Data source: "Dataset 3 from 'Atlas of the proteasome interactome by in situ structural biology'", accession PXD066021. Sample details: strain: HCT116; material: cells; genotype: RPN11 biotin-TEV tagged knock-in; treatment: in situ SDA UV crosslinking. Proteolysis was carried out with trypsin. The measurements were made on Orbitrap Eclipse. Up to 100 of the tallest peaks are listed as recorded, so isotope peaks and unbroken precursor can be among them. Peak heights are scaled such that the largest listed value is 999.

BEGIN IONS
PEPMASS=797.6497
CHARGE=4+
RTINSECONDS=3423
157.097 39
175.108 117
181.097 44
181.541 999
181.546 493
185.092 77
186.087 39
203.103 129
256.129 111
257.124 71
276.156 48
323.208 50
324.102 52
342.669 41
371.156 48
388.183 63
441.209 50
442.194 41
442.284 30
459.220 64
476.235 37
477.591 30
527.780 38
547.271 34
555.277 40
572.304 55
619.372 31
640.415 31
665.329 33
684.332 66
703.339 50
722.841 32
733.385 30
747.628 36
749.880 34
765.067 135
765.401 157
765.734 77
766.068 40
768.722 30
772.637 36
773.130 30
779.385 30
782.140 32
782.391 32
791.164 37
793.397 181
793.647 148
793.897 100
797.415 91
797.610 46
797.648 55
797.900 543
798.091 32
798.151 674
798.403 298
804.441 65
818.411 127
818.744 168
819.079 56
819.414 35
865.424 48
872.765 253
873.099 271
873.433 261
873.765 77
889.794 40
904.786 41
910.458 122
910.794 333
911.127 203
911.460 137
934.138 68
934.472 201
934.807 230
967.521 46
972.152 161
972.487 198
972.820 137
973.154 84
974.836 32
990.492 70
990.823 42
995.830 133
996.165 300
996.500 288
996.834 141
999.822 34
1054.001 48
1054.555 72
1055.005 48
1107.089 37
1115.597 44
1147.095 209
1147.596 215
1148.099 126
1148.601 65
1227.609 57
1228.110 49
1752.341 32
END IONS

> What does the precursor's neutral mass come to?
From (m/z − 1.00728) × 4 we get 3186.570 Da.

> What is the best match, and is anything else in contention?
{"TTANAIYC(+57.02)PPKLQATLDM(+15.99)QSGIIHAAEEK": 0.99}

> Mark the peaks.
175.108 → a(2)
185.092 → b(2)-H2O
203.103 → b(2)
256.129 → b(3)-H2O
257.124 → internal ANA
276.156 → y(2)
323.208 → internal PPK
342.669 → y(6)²⁺
371.156 → b(4)-NH3
388.183 → b(4)
441.209 → b(5)-H2O
442.194 → b(5)-NH3
459.220 → b(5)
476.235 → y(4)
527.780 → y(10)²⁺
547.271 → y(5)
555.277 → b(6)-NH3
572.304 → b(6)
665.329 → y(12)²⁺
684.332 → y(6)
722.841 → y(13)²⁺
765.067 → y(21)³⁺
765.401 → y(21)³⁺ iso1
765.734 → y(21)³⁺ iso2
766.068 → y(21)³⁺ iso3
779.385 → y(14)²⁺
793.397 → prec-NH3⁴⁺
793.647 → prec-NH3⁴⁺ iso1
793.897 → prec-NH3⁴⁺ iso2
797.648 → prec⁴⁺
818.411 → y(22)³⁺
818.744 → y(22)³⁺ iso1
819.079 → y(22)³⁺ iso2
819.414 → y(22)³⁺ iso3
865.424 → y(16)²⁺
872.765 → y(23)³⁺
873.099 → y(23)³⁺ iso1
873.433 → y(23)³⁺ iso2
873.765 → y(23)³⁺ iso3
904.786 → b(25)³⁺
910.458 → y(24)³⁺
910.794 → y(24)³⁺ iso1
911.127 → y(24)³⁺ iso2
911.460 → y(24)³⁺ iso3
934.138 → y(25)³⁺
934.472 → y(25)³⁺ iso1
934.807 → y(25)³⁺ iso2
967.521 → y(9)
972.152 → y(26)³⁺
972.487 → y(26)³⁺ iso1
972.820 → y(26)³⁺ iso2
973.154 → y(26)³⁺ iso3
995.830 → y(27)³⁺
996.165 → y(27)³⁺ iso1
996.500 → y(27)³⁺ iso2
996.834 → y(27)³⁺ iso3
1054.555 → y(10)
1147.095 → y(21)²⁺
1147.596 → y(21)²⁺ iso1
1148.099 → y(21)²⁺ iso2
1148.601 → y(21)²⁺ iso3

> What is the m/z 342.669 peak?
The annotation at m/z 342.669 is y(6)²⁺, which stands for the last 6 residues (HAAEEK), charge 2+.

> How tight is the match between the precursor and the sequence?
Compared with the calculated m/z (797.6495), the error amounts to +0.2 ppm.

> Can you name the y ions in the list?
y2, y4, y5, y6, y9, y10, y12, y13, y14, y16, y21, y22, y23, y24, y25, y26 and y27.

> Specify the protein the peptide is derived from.
26S proteasome non-ATPase regulatory subunit 11 (PSMD11, O00231), residues 195 to 223.